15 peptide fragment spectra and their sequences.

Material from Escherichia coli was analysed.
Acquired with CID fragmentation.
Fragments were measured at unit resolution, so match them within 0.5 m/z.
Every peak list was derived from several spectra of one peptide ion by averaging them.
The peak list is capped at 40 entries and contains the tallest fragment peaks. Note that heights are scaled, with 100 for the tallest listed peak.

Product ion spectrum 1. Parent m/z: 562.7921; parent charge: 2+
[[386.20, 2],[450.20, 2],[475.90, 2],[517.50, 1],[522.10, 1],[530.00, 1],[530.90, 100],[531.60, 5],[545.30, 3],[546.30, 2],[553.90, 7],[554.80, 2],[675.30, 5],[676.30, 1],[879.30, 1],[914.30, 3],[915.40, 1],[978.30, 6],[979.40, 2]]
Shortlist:
  FLREEM[+15.9949]GVK, probability 90%
Mods: oxidation on M6
Elemental formula: C49H81N13O15S
Taxon: Escherichia coli
Fragment assignments: 450.20 = y4, 553.90 = precursor-H2O^2+, 675.30 = b5, 676.30 = b5 M+1, 978.30 = b8, 979.40 = b8 M+1

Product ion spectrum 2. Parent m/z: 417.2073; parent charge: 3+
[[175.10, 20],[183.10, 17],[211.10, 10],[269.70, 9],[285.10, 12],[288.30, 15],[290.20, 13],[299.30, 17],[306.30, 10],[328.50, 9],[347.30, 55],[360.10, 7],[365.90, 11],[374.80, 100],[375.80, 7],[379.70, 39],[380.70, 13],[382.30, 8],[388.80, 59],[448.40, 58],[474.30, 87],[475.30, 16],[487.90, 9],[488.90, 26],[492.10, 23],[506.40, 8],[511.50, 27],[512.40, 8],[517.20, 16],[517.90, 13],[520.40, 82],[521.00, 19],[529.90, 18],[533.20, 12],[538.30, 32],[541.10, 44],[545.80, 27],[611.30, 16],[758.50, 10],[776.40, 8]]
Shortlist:
  E[-18.0106]VGSHFHALDR, probability 99%
Mods: cyclisation to pyroglutamate on E1
Elemental formula: C55H80N18O16
Taxon: Escherichia coli
Fragment assignments: 175.10 = y1, 183.10 = a2, 211.10 = b2, 290.20 = y2, 299.30 = y7^3+, 306.30 = y5^2+, 328.50 = y8^3+, 347.30 = y9^3+, 379.70 = y6^2+, 388.80 = b7^2+, 448.40 = y7^2+, 474.30 = y4, 475.30 = y4 M+1, 492.10 = b5 or y8^2+, 520.40 = y9^2+, 538.30 = b10^2+, 611.30 = y5, 758.50 = y6, 776.40 = b7

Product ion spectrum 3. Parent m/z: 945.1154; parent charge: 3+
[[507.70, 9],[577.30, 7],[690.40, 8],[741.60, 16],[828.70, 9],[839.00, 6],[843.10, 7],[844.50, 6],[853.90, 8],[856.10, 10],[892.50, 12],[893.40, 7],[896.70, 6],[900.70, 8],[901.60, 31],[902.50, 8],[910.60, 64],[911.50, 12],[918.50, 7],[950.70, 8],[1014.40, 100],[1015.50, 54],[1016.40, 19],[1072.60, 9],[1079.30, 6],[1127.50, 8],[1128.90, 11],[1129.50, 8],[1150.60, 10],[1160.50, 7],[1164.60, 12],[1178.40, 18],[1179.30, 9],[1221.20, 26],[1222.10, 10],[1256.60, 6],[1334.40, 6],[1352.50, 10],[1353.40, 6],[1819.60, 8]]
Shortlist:
  EC[+57.0215]SHYC[+57.0215]ELVSSPEQIPQVLAIAM[+15.9949]R, probability 90%
Mods: carbamidomethylation on C2, carbamidomethylation on C6 and oxidation on M23
Elemental formula: C120H193N33O40S3
Taxon: Escherichia coli
Fragment assignments: 507.70 = y9^2+, 577.30 = y5, 690.40 = y6, 741.60 = y13^2+, 828.70 = y15^2+, 853.90 = b14^2+, 901.60 = b15-H2O^2+, 910.60 = b15^2+, 950.70 = b16-NH3^2+, 1014.40 = y9, 1015.50 = y9 M+1, 1072.60 = b18^2+, 1127.50 = y10, 1128.90 = b19^2+, 1164.60 = b20^2+, 1178.40 = b9, 1179.30 = b9 M+1, 1221.20 = b21^2+, 1256.60 = b22^2+, 1334.40 = b11-H2O, 1352.50 = b11, 1353.40 = b11 M+1, 1819.60 = b15

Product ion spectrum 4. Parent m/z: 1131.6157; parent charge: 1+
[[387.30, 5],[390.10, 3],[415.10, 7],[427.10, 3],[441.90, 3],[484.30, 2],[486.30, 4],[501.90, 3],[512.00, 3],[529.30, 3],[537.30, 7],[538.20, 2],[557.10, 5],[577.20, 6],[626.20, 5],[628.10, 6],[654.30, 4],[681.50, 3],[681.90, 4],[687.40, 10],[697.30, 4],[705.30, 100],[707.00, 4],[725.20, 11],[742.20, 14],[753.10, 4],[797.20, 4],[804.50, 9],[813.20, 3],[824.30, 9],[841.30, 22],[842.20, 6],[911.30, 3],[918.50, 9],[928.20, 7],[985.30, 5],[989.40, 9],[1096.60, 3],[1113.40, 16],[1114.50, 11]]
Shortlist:
  AAANVPAFVSGK, probability 99%
Mods: none
Elemental formula: C51H82N14O15
Taxon: Escherichia coli
Fragment assignments: 577.20 = b7-H2O, 687.40 = y7-H2O, 705.30 = y7, 742.20 = b8, 804.50 = y8, 841.30 = b9, 842.20 = b9 M+1, 918.50 = y9, 989.40 = y10, 1113.40 = precursor-H2O

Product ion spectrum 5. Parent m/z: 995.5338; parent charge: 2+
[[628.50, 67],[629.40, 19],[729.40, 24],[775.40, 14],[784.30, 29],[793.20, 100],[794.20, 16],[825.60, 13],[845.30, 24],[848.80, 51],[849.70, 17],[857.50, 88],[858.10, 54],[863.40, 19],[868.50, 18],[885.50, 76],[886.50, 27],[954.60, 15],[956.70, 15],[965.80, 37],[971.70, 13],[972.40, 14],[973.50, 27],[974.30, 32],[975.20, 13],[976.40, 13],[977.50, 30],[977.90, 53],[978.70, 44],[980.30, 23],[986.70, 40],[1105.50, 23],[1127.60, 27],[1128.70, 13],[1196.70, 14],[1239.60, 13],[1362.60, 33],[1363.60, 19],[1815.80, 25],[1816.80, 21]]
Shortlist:
  FEESLKEIETRPGSIVR, probability 99%
Mods: none
Elemental formula: C87H144N24O29
Taxon: Escherichia coli
Fragment assignments: 628.50 = y6, 629.40 = y6 M+1, 784.30 = y7, 793.20 = y14^2+, 845.30 = b7-H2O, 857.50 = y15^2+, 863.40 = b7, 868.50 = y8-NH3, 885.50 = y8, 886.50 = y8 M+1, 986.70 = precursor-H2O^2+, 1105.50 = b9, 1127.60 = y10, 1128.70 = y10 M+1, 1239.60 = y11-NH3, 1362.60 = b11, 1363.60 = b11 M+1, 1815.80 = b16, 1816.80 = b16 M+1

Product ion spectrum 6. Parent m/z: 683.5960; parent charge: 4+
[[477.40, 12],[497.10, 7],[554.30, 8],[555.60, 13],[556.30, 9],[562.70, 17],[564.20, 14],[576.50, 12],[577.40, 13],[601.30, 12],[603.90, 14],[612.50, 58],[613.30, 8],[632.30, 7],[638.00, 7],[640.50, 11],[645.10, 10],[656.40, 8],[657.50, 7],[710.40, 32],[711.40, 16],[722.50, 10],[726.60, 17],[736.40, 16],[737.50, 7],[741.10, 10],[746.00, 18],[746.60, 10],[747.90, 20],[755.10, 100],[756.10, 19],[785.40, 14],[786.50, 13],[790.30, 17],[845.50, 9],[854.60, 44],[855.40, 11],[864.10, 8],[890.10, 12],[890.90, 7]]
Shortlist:
  FHANEAAIVAQAGYPAAVTIATNM[+15.9949]AGR, probability 90%
Mods: oxidation on M24
Elemental formula: C119H187N35O37S
Taxon: Escherichia coli
Fragment assignments: 477.40 = b9^2+, 564.20 = y5, 612.50 = b12^2+, 645.10 = y13^2+, 722.50 = b14^2+, 726.60 = y14^2+, 736.40 = y7, 737.50 = y7 M+1, 755.10 = y15^2+, 790.30 = y16^2+, 854.60 = y17^2+, 890.10 = y18^2+

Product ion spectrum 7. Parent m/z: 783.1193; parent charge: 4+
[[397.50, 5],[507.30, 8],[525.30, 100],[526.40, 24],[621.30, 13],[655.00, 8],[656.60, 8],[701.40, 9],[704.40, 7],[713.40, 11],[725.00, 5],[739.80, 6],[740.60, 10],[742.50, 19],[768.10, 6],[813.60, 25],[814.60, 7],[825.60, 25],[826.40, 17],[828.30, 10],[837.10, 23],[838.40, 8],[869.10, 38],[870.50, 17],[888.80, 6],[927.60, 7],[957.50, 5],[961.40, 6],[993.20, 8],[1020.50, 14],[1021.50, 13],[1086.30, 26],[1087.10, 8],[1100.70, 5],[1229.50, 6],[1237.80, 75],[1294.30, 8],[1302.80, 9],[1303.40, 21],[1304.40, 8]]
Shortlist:
  FVC[+57.0215]VDPHDIPQVAFIDADMMDGMPPALK, probability 90%
Mods: carbamidomethylation on C3
Elemental formula: C139H213N33O41S4
Taxon: Escherichia coli
Fragment assignments: 507.30 = y5-H2O, 525.30 = y5, 526.40 = y5 M+1, 621.30 = b5, 655.00 = b11^2+, 704.40 = b12^2+, 713.40 = y7, 739.80 = b13^2+, 813.60 = b14^2+, 828.30 = y8, 837.10 = y23^3+, 838.40 = b7-NH3, 927.60 = b16^2+, 1020.50 = b18^2+, 1086.30 = b19^2+, 1237.80 = b22^2+, 1294.30 = b23-H2O^2+, 1303.40 = b23^2+

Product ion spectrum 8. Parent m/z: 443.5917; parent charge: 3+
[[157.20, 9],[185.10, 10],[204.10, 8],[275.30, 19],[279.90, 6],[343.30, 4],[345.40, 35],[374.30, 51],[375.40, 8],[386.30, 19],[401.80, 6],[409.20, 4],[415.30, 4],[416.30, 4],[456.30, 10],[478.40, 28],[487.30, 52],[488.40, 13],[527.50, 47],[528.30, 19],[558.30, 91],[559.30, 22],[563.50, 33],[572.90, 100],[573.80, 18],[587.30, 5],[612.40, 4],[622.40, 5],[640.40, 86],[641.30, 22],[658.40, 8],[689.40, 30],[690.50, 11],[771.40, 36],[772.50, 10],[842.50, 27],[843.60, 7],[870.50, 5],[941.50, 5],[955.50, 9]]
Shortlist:
  ALGGLDIMALVAGK, probability 99%
Mods: none
Elemental formula: C59H105N15O17S
Taxon: Escherichia coli
Fragment assignments: 157.20 = a2, 185.10 = b2, 204.10 = y2, 275.30 = y3, 279.90 = y6^2+, 345.40 = y7^2+, 374.30 = y4, 375.40 = y4 M+1, 386.30 = b8^2+, 401.80 = y8^2+, 478.40 = b10^2+, 487.30 = y5, 488.40 = y5 M+1, 558.30 = y6, 559.30 = y6 M+1, 563.50 = b12^2+, 572.90 = y12^2+, 622.40 = b7-H2O, 640.40 = b7, 641.30 = b7 M+1, 689.40 = y7, 690.50 = y7 M+1, 771.40 = b8, 772.50 = b8 M+1, 842.50 = b9, 843.60 = b9 M+1, 955.50 = b10

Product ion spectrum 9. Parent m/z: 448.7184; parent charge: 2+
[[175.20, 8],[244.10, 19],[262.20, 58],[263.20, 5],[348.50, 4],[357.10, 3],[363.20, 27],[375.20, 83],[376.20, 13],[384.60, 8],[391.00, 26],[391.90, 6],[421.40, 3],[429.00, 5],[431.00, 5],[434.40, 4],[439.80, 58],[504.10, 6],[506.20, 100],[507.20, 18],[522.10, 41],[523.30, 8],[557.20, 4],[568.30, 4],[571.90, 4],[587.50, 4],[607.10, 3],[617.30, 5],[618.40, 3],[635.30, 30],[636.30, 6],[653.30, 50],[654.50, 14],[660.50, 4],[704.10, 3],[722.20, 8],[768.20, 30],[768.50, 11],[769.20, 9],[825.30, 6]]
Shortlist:
  AGDFMLSR, probability 99%
Mods: none
Elemental formula: C38H61N11O12S
Taxon: Escherichia coli
Fragment assignments: 175.20 = y1, 244.10 = b3, 262.20 = y2, 357.10 = y3-H2O, 363.20 = a4, 375.20 = y3, 376.20 = y3 M+1, 384.60 = y6^2+, 391.00 = b4, 391.90 = b4 M+1, 439.80 = precursor-H2O^2+, 504.10 = b5-H2O, 506.20 = y4, 507.20 = y4 M+1, 522.10 = b5, 617.30 = b6-H2O, 635.30 = b6, 653.30 = y5, 722.20 = b7, 768.20 = y6, 825.30 = y7

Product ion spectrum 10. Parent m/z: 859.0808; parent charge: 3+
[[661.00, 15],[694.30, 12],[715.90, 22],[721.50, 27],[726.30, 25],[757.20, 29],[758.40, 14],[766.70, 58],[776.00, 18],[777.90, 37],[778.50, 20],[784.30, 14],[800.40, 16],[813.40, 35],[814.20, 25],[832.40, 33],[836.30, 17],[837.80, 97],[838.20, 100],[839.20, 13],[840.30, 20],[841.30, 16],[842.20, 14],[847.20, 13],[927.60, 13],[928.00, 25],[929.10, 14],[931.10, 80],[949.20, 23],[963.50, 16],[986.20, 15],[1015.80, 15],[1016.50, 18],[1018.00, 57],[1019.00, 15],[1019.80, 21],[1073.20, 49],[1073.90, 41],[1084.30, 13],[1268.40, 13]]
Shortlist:
  C[+39.9949]VGIQNEQLVHHDIIDAIENM[+15.9949]K, probability 99%
Mods: cyclised carbamidomethylation on C1 and oxidation on M21
Taxon: Escherichia coli
Fragment assignments: 726.30 = y12^2+, 757.20 = b13^2+, 776.00 = y13^2+, 778.50 = y20^3+, 784.30 = b7, 832.40 = y14^2+, 836.30 = y7, 928.00 = b16^2+, 963.50 = b17^2+, 1018.00 = y17^2+, 1019.80 = b18^2+

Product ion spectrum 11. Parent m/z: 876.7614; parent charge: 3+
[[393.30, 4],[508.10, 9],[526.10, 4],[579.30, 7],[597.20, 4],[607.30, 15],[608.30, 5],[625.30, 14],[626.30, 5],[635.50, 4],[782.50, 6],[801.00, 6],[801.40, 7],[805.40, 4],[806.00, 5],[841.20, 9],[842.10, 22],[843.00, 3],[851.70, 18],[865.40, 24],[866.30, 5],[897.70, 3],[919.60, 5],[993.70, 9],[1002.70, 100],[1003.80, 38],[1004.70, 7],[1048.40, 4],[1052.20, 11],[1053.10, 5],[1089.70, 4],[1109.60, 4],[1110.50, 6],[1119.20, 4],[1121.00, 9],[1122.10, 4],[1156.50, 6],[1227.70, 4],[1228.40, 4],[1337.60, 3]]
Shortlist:
  EVC[+57.0215]HVPLIASGGAGTMEHFLEAFR, probability 99%
Mods: carbamidomethylation on C3
Elemental formula: C116H178N32O34S2
Taxon: Escherichia coli
Fragment assignments: 393.30 = y3, 526.10 = b4, 607.30 = b5-H2O, 608.30 = b5-H2O M+1, 625.30 = b5, 626.30 = b5 M+1, 635.50 = y5, 782.50 = y6, 801.00 = y22^3+, 805.40 = y15^2+, 841.20 = y16^2+, 897.70 = y17^2+, 919.60 = y7, 993.70 = y19-H2O^2+, 1002.70 = y19^2+, 1048.40 = y8, 1052.20 = y20^2+, 1109.60 = b21-H2O^2+, 1121.00 = y21^2+, 1227.70 = b23^2+, 1337.60 = y11

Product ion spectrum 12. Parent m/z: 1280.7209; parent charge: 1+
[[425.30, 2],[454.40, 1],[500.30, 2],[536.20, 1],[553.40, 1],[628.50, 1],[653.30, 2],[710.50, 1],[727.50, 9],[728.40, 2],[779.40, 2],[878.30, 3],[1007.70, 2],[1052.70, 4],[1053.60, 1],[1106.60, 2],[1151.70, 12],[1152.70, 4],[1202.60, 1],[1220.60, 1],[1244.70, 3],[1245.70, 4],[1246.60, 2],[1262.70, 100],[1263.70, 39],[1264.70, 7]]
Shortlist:
  EVPVEVKPEVR, probability 99%
Mods: none
Elemental formula: C57H97N15O18
Taxon: Escherichia coli
Fragment assignments: 500.30 = y4, 727.50 = y6, 728.40 = y6 M+1, 1052.70 = y9, 1053.60 = y9 M+1, 1106.60 = b10, 1151.70 = y10, 1152.70 = y10 M+1, 1262.70 = precursor-H2O

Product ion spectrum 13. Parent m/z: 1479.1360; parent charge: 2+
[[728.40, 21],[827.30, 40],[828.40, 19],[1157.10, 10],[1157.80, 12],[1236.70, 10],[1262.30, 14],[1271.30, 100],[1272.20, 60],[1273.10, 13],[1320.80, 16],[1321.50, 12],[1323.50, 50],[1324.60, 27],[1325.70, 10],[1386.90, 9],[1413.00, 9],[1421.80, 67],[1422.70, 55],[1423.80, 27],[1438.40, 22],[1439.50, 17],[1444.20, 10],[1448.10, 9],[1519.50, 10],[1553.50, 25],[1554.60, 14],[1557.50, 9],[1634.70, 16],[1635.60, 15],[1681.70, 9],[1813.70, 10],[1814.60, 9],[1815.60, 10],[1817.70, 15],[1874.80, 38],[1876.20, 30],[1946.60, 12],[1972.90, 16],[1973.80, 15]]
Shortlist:
  DAMVPMGGLLC[+57.0215]MKDDSFFDVYTEC[+57.0215]R, probability 99%
Mods: carbamidomethylation on C11 and carbamidomethylation on C24
Elemental formula: C126H193N31O41S5
Taxon: Escherichia coli
Fragment assignments: 728.40 = y5, 827.30 = y6, 828.40 = y6 M+1, 1157.10 = y19^2+, 1236.70 = y9, 1271.30 = y21^2+, 1320.80 = y22^2+, 1323.50 = y10, 1324.60 = y10 M+1, 1421.80 = y24^2+, 1438.40 = y11, 1439.50 = y11 M+1, 1519.50 = b14, 1553.50 = y12, 1554.60 = y12 M+1, 1634.70 = b15, 1635.60 = b15 M+1, 1681.70 = y13, 1972.90 = y15, 1973.80 = y15 M+1

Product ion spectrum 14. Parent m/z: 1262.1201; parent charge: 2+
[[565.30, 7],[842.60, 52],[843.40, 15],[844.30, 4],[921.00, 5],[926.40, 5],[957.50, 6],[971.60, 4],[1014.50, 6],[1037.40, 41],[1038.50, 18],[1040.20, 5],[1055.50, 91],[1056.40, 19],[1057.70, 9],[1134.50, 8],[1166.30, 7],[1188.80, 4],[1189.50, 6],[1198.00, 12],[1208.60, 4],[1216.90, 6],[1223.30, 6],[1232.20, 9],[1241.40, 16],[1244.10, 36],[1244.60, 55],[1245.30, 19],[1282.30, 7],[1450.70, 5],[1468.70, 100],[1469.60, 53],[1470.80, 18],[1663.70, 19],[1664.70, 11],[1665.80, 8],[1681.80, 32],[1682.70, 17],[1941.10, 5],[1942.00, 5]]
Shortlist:
  ERAPELMIDGEMHGDAALVEAIR, probability 90%
Mods: none
Elemental formula: C106H175N31O36S2
Taxon: Escherichia coli
Fragment assignments: 565.30 = b5-H2O, 842.60 = y8, 843.40 = y8 M+1, 957.50 = y9, 1014.50 = y10, 1037.40 = b9-H2O, 1055.50 = b9, 1056.40 = b9 M+1, 1134.50 = y11-NH3, 1188.80 = y22-H2O^2+, 1198.00 = y22^2+, 1241.40 = b11, 1450.70 = y14-H2O, 1468.70 = y14, 1469.60 = y14 M+1, 1663.70 = b15-H2O, 1681.80 = b15, 1682.70 = b15 M+1, 1941.10 = y18, 1942.00 = y18 M+1

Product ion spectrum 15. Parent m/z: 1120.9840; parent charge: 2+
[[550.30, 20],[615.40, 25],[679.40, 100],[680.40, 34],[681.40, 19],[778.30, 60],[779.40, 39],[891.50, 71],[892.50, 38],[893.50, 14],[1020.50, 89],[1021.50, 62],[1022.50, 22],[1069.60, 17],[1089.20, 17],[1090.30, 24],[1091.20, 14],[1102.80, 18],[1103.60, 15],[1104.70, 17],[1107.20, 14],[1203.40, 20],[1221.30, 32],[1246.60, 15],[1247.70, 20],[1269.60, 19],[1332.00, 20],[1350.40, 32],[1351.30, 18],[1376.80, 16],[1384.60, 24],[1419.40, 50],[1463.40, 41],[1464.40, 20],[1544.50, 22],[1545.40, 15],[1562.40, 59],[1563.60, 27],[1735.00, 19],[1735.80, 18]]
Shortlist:
  [+42.0106]-CDM[+15.9949]VDDEELLELVEM[+15.9949]EVR, probability 90%
Mods: acetylation on the N-terminus, oxidation on M3 and oxidation on M15
Elemental formula: C91H149N21O38S3
Fragment assignments: 550.30 = y4, 679.40 = y5, 680.40 = y5 M+1, 778.30 = y6, 779.40 = y6 M+1, 891.50 = y7, 892.50 = y7 M+1, 1020.50 = y8, 1021.50 = y8 M+1, 1090.30 = b9-H2O, 1091.20 = b9-H2O M+1, 1203.40 = b10-H2O, 1221.30 = b10, 1246.60 = y10, 1350.40 = b11, 1351.30 = b11 M+1, 1463.40 = b12, 1464.40 = b12 M+1, 1544.50 = b13-H2O, 1545.40 = b13-H2O M+1, 1562.40 = b13, 1563.60 = b13 M+1